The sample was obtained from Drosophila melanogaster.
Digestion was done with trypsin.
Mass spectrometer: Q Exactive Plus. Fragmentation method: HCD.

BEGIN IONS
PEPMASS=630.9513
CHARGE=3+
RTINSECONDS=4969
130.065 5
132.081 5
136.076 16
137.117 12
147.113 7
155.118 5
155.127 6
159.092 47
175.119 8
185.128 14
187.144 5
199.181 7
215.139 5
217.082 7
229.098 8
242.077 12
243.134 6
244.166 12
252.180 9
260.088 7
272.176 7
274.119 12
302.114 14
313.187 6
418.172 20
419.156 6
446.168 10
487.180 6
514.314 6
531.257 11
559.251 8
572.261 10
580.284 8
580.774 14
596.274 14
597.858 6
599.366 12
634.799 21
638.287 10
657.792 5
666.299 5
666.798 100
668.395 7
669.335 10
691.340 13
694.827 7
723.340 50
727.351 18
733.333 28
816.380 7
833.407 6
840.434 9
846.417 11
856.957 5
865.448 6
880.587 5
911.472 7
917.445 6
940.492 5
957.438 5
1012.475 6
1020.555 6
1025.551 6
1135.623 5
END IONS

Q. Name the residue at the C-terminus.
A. Arginine, R.

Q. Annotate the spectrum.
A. 136.076 -> immonium Y, 159.092 -> immonium W, 185.128 -> y1, 242.077 -> b3-H2O, 260.088 -> b3, 274.119 -> internal DW-CO, 302.114 -> internal DW, 418.172 -> a4, 446.168 -> b4, 531.257 -> a5, 559.251 -> b5, 572.261 -> y9-NH3²⁺, 580.774 -> y9²⁺, 596.274 -> y4, 634.799 -> y11-CH4SO²⁺, 638.287 -> y10²⁺, 657.792 -> y11-H2O²⁺, 666.798 -> y11²⁺, 669.335 -> y5-CH4SO, 691.340 -> y12-CH4SO²⁺, 723.340 -> y12²⁺, 733.333 -> y5, 816.380 -> y13²⁺, 846.417 -> y6

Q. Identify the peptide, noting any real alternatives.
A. GSDWLGDQDAIHYM[+15.9949]TR[+10.0083], probability 99%

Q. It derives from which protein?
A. Succinate dehydrogenase [ubiquinone] flavoprotein subunit, mitochondrial (SdhA, Q94523), residues 126 to 141.

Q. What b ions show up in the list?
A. b3, b4 and b5.

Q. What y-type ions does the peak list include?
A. y1, y4, y5, y6, y9, y10, y11, y12 and y13.

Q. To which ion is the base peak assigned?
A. The ion at m/z 666.798 is y11²⁺, corresponding to the last 11 residues (GDQDAIHYMTR), charge 2+.